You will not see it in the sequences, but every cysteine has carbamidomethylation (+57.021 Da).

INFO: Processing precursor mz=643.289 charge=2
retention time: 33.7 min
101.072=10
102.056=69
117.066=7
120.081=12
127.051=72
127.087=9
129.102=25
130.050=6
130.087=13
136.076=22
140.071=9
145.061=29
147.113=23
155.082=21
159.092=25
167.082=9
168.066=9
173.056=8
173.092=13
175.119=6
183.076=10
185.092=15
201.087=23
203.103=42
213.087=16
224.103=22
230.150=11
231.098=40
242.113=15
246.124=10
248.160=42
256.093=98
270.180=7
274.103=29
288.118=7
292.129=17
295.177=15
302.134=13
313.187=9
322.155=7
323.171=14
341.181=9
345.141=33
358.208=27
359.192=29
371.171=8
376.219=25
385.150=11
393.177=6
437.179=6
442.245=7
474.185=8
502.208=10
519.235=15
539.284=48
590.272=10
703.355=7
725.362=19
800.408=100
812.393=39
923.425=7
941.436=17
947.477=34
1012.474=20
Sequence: (carb)-TEAESWYQTK, probability 99%
Theoretical neutral mass: 1284.5622 Da | Explained intensity: 56% | Organism: Homo sapiens
Peak labels: 101.072: Imm-Q; 102.056: Imm-E; 117.066: a1; 129.102: y1-H2O; 130.087: y1-NH3; 136.076: Imm-Y; 145.061: b1; 147.113: y1; 159.092: Imm-W; 173.092: EA-CO internal; 183.076: EA-H2O internal; 201.087: EA internal; 230.150: y2-H2O; 248.160: y2; 256.093: b2-H2O; 274.103: b2; 288.118: AES internal; 292.129: YQ internal; 345.141: b3; 358.208: y3-H2O; 359.192: y3-NH3; 376.219: y3; 393.177: YQT internal; 437.179: SWY internal; 474.185: b4; 539.284: y4; 725.362: y5; 812.393: y6; 923.425: y7-H2O; 941.436: y7; 1012.474: y8

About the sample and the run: The sample derives from Homo sapiens. Conditions of this sample: material: lung tissue; clinical group: lung squamous cell carcinoma tumor; method: label-free LC-MS/MS, Q Exactive, basic reversed-phase fractionation; fraction: bRPLC fraction 02. The proteins were cleaved with trypsin. Fragmentation method: HCD.